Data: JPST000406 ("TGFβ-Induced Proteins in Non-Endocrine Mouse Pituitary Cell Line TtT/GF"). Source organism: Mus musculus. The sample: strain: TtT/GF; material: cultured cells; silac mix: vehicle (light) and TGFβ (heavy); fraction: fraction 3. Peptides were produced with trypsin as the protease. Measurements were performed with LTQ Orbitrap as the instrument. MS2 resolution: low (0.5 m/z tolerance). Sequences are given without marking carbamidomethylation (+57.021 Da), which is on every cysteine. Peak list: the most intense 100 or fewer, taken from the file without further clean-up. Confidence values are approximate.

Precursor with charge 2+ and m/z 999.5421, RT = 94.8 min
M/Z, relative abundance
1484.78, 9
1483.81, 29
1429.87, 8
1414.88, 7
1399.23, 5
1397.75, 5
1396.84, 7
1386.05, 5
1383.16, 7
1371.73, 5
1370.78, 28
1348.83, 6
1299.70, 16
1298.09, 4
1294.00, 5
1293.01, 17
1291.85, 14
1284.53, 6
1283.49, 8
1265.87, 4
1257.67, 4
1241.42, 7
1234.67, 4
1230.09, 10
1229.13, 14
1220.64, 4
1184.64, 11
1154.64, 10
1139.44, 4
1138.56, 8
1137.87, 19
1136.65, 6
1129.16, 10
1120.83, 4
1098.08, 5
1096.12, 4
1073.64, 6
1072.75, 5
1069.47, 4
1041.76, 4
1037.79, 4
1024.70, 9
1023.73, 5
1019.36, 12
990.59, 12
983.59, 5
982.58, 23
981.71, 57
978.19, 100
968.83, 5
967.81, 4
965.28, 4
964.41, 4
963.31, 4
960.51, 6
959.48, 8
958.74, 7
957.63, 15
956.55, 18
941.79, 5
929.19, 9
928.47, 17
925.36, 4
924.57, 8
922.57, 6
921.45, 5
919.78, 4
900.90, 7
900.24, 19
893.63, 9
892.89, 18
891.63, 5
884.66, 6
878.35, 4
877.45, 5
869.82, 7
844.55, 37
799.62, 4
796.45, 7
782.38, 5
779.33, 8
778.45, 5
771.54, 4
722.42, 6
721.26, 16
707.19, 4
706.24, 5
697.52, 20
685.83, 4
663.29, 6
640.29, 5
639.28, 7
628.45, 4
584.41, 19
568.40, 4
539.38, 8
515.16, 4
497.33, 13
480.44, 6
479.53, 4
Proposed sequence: QATTIIADNIIFLSDQTK(+6)
Chance of being right: 99%
Also possible: none close
Calculated mass: 1997.0777 Da
Error: -4.0 ppm
Bond coverage: 10 of 17
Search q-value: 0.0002
Protein match: Single-stranded DNA-binding protein (Ssbp1, Q8R2K3)
Organism: Mus musculus
Observed mass: 1997.070 Da
Order not fixed by the main ion series: Q1-A2, T3-I5, S14-K18
What each peak is:
* 497.33 = y4 or b5-H2O
* 584.41 = y5
* 628.45 = b6
* 697.52 = y6
* 796.45 = b8-H2O
* 844.55 = y7
* 900.24 = y16²⁺
* 928.47 = b9
* 957.63 = y8
* 958.74 = y8 M+1
* 990.59 = precursor-H2O²⁺
* 1136.65 = b11-H2O
* 1154.64 = b11
* 1184.64 = y10
* 1299.70 = y11
* 1370.78 = y12
* 1371.73 = y12 M+1
* 1396.84 = b13-H2O
* 1414.88 = b13
* 1483.81 = y13
* 1484.78 = y13 M+1